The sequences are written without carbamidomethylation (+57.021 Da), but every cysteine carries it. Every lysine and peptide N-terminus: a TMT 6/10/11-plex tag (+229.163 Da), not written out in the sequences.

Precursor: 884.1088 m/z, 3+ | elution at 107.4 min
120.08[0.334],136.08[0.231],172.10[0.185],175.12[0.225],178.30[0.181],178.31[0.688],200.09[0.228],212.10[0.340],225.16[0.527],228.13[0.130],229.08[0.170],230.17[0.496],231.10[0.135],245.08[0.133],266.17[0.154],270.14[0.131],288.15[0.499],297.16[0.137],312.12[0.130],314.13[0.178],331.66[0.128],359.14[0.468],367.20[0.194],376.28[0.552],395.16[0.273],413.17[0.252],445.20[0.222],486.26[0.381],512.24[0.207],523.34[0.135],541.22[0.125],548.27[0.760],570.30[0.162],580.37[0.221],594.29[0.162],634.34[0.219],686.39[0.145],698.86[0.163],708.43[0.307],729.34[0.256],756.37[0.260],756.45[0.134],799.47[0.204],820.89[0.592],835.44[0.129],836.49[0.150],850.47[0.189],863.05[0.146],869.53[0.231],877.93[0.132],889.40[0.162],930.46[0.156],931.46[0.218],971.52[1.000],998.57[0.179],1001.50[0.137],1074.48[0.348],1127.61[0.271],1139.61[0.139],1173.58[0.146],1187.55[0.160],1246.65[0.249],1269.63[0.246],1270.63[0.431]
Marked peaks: 971.52 (b7), 820.89 (b13 2+), 230.17 (intact tag), 359.14 (int PNM(+15.99)), 486.26 (b7 2+), 120.08 (immonium F), 756.37 (b12 2+), 634.34 (b10 2+), 799.47 (b5), 698.86 (b11 2+), 570.30 (b9 2+), 686.39 (b4), 1139.61 (b9), 297.16 (int PAQ), 541.22 (int PAQED)
Sequence: AHTFLGDPAQEDEIFPNM(+15.99)LLF
Probability correct: 65%

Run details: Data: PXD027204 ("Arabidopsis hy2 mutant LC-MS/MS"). The sample under study is from Arabidopsis thaliana. Recorded for this sample: strain: Col-4; material: seedlings; genotype: wild type; medium: half-strength Murashige and Skoog, 1% sucrose, agar; fraction: 5. Digestion protease: trypsin. For these measurements the instrument was Orbitrap Fusion Lumos and fragmentation was done by HCD.